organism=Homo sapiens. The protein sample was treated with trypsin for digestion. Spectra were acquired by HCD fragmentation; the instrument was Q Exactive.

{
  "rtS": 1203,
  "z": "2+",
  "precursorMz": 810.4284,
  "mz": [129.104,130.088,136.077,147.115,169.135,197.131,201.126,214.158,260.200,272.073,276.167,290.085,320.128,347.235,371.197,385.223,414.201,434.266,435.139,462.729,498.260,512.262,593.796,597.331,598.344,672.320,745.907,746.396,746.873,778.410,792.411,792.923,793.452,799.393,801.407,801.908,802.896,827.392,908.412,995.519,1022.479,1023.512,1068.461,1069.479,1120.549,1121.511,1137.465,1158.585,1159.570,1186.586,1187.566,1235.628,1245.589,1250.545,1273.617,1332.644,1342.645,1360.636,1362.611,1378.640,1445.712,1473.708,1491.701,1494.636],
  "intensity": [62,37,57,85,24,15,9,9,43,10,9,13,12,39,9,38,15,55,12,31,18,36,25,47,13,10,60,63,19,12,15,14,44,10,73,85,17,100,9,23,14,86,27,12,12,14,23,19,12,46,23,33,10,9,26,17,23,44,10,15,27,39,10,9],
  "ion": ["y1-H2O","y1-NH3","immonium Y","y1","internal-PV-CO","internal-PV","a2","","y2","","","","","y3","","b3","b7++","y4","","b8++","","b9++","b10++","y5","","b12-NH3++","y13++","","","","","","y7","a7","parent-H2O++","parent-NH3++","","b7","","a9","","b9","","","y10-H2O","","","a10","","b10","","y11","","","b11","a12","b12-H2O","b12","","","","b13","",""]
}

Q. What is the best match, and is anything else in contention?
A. EVRPC[Carbamidomethyl]GQPVYSSLK
Confidence in the match: firm, 99%
Next best: -

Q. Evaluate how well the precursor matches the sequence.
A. Theoretical m/z = 810.4141, thus error = +17.6 ppm.

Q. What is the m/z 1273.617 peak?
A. At m/z 1273.617 the ion is b11, which denotes the first 11 residues (EVRPCGQPVYS), charge 1+.

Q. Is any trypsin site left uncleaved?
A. It has none.

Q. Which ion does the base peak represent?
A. m/z 827.392, ion b7, the first 7 residues (EVRPCGQ), charge 1+.